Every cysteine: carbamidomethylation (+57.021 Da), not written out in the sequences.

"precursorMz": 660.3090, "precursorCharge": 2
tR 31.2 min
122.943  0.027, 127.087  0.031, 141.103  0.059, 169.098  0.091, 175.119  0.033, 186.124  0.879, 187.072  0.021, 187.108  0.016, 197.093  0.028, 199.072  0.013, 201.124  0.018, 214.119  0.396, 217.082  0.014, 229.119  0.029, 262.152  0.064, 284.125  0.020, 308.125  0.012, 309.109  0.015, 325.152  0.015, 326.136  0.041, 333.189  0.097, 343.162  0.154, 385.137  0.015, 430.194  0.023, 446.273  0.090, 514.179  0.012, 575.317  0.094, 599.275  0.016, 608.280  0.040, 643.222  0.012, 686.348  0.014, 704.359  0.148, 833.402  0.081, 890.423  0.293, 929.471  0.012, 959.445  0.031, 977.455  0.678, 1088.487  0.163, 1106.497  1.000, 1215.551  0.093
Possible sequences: {"NVESGEEELASR": "99%"}
Modified residues: none | Share of listed intensity explained: 90% | Cleavages seen: 10 of 11 | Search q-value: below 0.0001 | Neutral mass: 1318.603 Da | Residues whose order the peaks leave open: N1-V2
Annotated peaks:
122.943  0.027 "unassigned", 127.087  0.031 "unassigned", 141.103  0.059 "unassigned", 169.098  0.091 "unassigned", 175.119  0.033 "y1", 186.124  0.879 "a2", 187.072  0.021 "int GE", 187.108  0.016 "unassigned", 197.093  0.028 "b2-NH3", 199.072  0.013 "int ES-H2O", 201.124  0.018 "int VE-CO", 214.119  0.396 "b2", 217.082  0.014 "int ES", 229.119  0.029 "int VE", 262.152  0.064 "y2", 284.125  0.020 "unassigned", 308.125  0.012 "unassigned", 309.109  0.015 "unassigned", 325.152  0.015 "b3-H2O", 326.136  0.041 "b3-NH3", 333.189  0.097 "y3", 343.162  0.154 "b3", 385.137  0.015 "unassigned", 430.194  0.023 "b4", 446.273  0.090 "y4", 514.179  0.012 "unassigned", 575.317  0.094 "y5", 599.275  0.016 "unassigned", 608.280  0.040 "unassigned", 643.222  0.012 "unassigned", 686.348  0.014 "y6-H2O", 704.359  0.148 "y6", 833.402  0.081 "y7", 890.423  0.293 "y8", 929.471  0.012 "unassigned", 959.445  0.031 "y9-H2O", 977.455  0.678 "y9", 1088.487  0.163 "y10-H2O", 1106.497  1.000 "y10", 1215.551  0.093 "unassigned"

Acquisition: The origin of the sample is Cricetulus griseus. Digestion was done with trypsin. Instrument used: Orbitrap Eclipse. Fragmentation used: HCD.